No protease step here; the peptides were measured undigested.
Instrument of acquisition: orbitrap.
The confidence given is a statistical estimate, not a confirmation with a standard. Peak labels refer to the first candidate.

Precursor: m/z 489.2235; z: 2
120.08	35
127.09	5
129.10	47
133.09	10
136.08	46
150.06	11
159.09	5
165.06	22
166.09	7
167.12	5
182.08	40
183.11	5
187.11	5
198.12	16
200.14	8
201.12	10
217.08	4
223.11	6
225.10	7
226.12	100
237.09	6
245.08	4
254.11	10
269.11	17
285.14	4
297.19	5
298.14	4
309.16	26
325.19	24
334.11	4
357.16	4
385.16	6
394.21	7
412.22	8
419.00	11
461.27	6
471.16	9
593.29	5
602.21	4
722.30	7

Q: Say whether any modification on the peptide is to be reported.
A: Reportable modification: yes; cyclisation to pyroglutamate on the N-terminus.

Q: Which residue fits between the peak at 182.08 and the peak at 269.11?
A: Gap: 87.03 | Match: serine (S) | Residue mass: 87.03

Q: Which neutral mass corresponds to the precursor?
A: First m/z − 1.00728, then × 2: 976.432 Da.

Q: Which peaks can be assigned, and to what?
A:
ion	m/z
imm(Y)	136.08
y1+	182.08
int. VS	187.11
a3+	226.12
b3+	254.11
y2+	269.11
int. PQV	325.19
a4+	357.16
b4+	385.16
int. PQVS	412.22
y5+	593.29

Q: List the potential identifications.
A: (-17.03)-QAAMPQVSY
Assignment confidence: very high, 98%

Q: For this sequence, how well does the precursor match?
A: The expected m/z is 489.2235, making the error 0.0 ppm.